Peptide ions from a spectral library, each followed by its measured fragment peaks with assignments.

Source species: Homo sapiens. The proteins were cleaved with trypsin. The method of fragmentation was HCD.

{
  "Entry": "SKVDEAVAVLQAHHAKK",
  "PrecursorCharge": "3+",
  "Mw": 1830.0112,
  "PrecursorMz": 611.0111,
  "x": [129.102, 130.086, 136.076, 143.118, 147.113, 171.113, 175.119, 198.124, 199.108, 209.104, 215.103, 216.134, 227.103, 242.150, 245.077, 246.156, 256.166, 275.207, 280.129, 297.193, 315.203, 316.114, 337.198, 344.145, 346.163, 346.245, 398.227, 406.741, 415.182, 446.236, 466.775, 467.275, 483.303, 486.219, 502.270, 511.276, 514.251, 551.828, 560.316, 585.283, 601.363, 620.363, 630.308, 658.343, 673.352, 691.402, 729.374, 757.411, 758.915, 795.447, 800.416, 802.432, 808.449, 808.954, 819.459, 828.445, 899.484, 932.543, 947.492, 975.489, 1031.612, 1046.527, 1064.541, 1102.648],
  "I": [999, 89, 59, 60, 101, 102, 216, 73, 87, 63, 96, 344, 124, 73, 173, 531, 92, 87, 64, 82, 164, 293, 61, 100, 59, 69, 106, 256, 253, 61, 50, 51, 142, 137, 58, 88, 58, 79, 51, 63, 59, 132, 99, 49, 50, 170, 79, 56, 85, 189, 141, 104, 71, 92, 169, 60, 50, 281, 98, 296, 143, 76, 54, 278],
  "label": ["y1-H2O", "y1-NH3", "", "", "y1", "", "", "b2-H2O", "b2-NH3", "", "", "b2", "", "internal-AVA", "", "", "", "y2", "", "b3-H2O", "b3", "internal-DEA", "internal-HAK", "internal-VDE", "internal-AHH", "y3", "", "", "internal-VDEA", "", "y8++", "y8++ isotope", "y4", "", "", "", "", "y10++", "", "", "y11++", "y5", "b6", "", "", "y6", "b7", "", "y14++", "", "b8", "y7-NH3", "y15++", "y15++ isotope", "y7", "", "b9", "y8", "", "", "y9", "", "", "y10"]
}
Conf.: 99%

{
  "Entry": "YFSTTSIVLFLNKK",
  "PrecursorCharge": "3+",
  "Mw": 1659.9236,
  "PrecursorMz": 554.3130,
  "x": [101.072, 102.056, 110.072, 116.071, 119.050, 120.081, 129.103, 130.087, 136.076, 143.082, 147.113, 161.092, 169.134, 171.077, 175.120, 183.113, 185.165, 189.087, 197.129, 201.124, 213.087, 213.160, 216.098, 226.119, 233.132, 233.165, 235.143, 240.135, 242.186, 243.147, 244.166, 261.127, 261.160, 262.140, 265.118, 272.124, 275.208, 278.153, 283.144, 284.158, 293.113, 297.156, 315.167, 329.184, 332.164, 339.203, 341.146, 359.156, 375.227, 389.251, 403.201, 474.278, 502.266, 502.335, 538.273, 566.265, 569.332, 590.316, 615.351, 649.403, 679.354, 689.384, 762.490, 861.558],
  "I": [41, 58, 41, 24, 61, 508, 307, 44, 999, 26, 58, 25, 38, 42, 36, 25, 41, 50, 47, 46, 31, 26, 73, 55, 31, 35, 31, 24, 45, 43, 56, 61, 35, 67, 29, 44, 26, 25, 173, 27, 32, 24, 27, 28, 49, 28, 36, 37, 34, 48, 46, 39, 25, 46, 27, 39, 40, 50, 40, 67, 25, 30, 73, 68],
  "label": ["", "", "", "", "", "immonium F", "y1-H2O", "y1-NH3", "immonium Y", "", "y1", "internal-ST-CO", "", "internal-ST-H2O", "", "internal-SI-H2O", "internal-IV-CO", "internal-ST", "", "internal-SI", "", "internal-IV", "", "", "", "internal-LF-CO", "", "", "", "internal-NK", "", "", "internal-LF", "", "", "", "y2", "", "a2", "", "", "", "", "", "", "", "", "", "", "y3", "", "", "", "y4", "", "", "", "", "", "y5", "", "", "y6", "y7"]
}
Conf.: 99%

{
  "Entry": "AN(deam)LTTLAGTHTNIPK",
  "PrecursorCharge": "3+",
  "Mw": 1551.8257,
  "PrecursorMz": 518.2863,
  "x": [115.087, 129.103, 130.087, 136.076, 141.066, 147.113, 159.077, 167.056, 175.108, 185.093, 187.072, 187.145, 197.130, 201.125, 203.104, 215.140, 226.156, 229.119, 244.077, 244.167, 254.151, 280.167, 298.177, 299.063, 300.156, 312.156, 316.188, 355.202, 359.031, 359.204, 383.194, 401.204, 413.204, 415.039, 434.240, 460.752, 466.241, 469.759, 526.301, 567.820, 572.344, 576.825, 582.265, 596.325, 609.339, 609.840, 618.344, 624.312, 627.349, 677.339, 678.325, 683.894, 695.350, 709.401, 773.340, 808.433, 810.450, 867.473, 909.477, 938.510, 1010.533, 1051.594, 1123.612, 1152.645],
  "I": [67, 156, 64, 102, 400, 99, 289, 79, 82, 125, 410, 447, 61, 137, 116, 272, 166, 68, 111, 999, 113, 60, 275, 425, 128, 61, 80, 136, 61, 82, 82, 70, 62, 108, 131, 95, 140, 361, 292, 111, 157, 400, 71, 82, 73, 83, 88, 165, 311, 75, 156, 81, 280, 151, 56, 120, 93, 442, 107, 562, 188, 140, 82, 65],
  "label": ["", "y1-H2O", "y1-NH3", "", "", "y1", "a2", "", "internal-TT-CO", "internal-TT-H2O", "b2", "internal-LT-CO", "internal-LT-H2O", "internal-N(deam)L-CO", "internal-TT", "internal-LT", "y2-H2O", "internal-N(deam)L", "", "y2", "", "", "internal-LTT-H2O", "", "b3", "", "internal-LTT", "y6++", "", "", "b4-H2O", "b4", "", "", "y8++", "y9-H2O++", "internal-HTNI", "y9++", "y10++", "y11-H2O++", "y5", "y11++", "", "", "", "", "y12-H2O++", "", "y12++", "", "", "y13++", "", "y6", "", "", "y7", "y8", "", "y9", "", "y10", "", "y11"]
}
Conf.: 99%